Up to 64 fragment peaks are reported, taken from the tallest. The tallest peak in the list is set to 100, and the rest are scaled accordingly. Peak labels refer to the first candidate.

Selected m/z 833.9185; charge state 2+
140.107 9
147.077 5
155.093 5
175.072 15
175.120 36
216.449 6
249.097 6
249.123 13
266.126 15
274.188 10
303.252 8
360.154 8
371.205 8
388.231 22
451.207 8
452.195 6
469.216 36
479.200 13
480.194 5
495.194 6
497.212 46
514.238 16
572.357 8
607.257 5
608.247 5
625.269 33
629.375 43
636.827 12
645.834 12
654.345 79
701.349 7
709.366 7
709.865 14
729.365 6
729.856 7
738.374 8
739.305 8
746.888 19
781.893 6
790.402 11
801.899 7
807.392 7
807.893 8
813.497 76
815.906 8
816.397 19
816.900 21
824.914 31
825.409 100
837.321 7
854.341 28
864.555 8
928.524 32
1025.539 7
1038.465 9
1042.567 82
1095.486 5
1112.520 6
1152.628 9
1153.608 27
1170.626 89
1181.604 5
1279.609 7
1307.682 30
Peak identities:
- p-NH3²⁺, 825.409
- y9, 1170.626
- y8, 1042.567
- y10²⁺, 654.345
- y6, 813.497
- b5, 497.212
- y5, 629.375
- y1, 175.120
- a5, 469.216
- b6, 625.269
- y7, 928.524
- p-H2O²⁺, 824.914
- y10, 1307.682
- b8, 854.341
- y9-NH3, 1153.608
- y3, 388.231
- y12²⁺, 746.888
- b2, 175.072
- internal QH, 266.126
- y11-NH3²⁺, 709.865
- b5-H2O, 479.200
- y10-NH3²⁺, 645.834
- y13²⁺, 790.402
- y2, 274.188
- b9, 1038.465
- y4, 572.357
- b4, 360.154
- y3-NH3, 371.205
- y12-NH3²⁺, 738.374
- internal GQHQ, 451.207
- y11-H2O²⁺, 709.366
- y8-NH3, 1025.539
- b11, 1279.609
- b8-NH3, 837.321
- internal HQND, 495.194
- y13-NH3²⁺, 781.893
- b10, 1095.486
- b6-NH3, 608.247
- a2, 147.077
- b6-H2O, 607.257
Peptide call: SSGQHQNDK[Propionyl]GK[Propionyl]NVR (0.90)
Calculated mass: 1665.8183 Da
Bonds covered: 12 of 13
Protein match: Basigin (BSG, P35613)
Precursor neutral mass: 1665.822 Da
Order taken from the database: G3-Q4

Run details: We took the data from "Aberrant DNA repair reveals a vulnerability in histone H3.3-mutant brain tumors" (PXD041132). The sample originates from Homo sapiens. Sample details: strain: U2OS; material: cells (histone gel bands from total extract). Protein cleavage by trypsin. Setup: Q Exactive HF, HCD.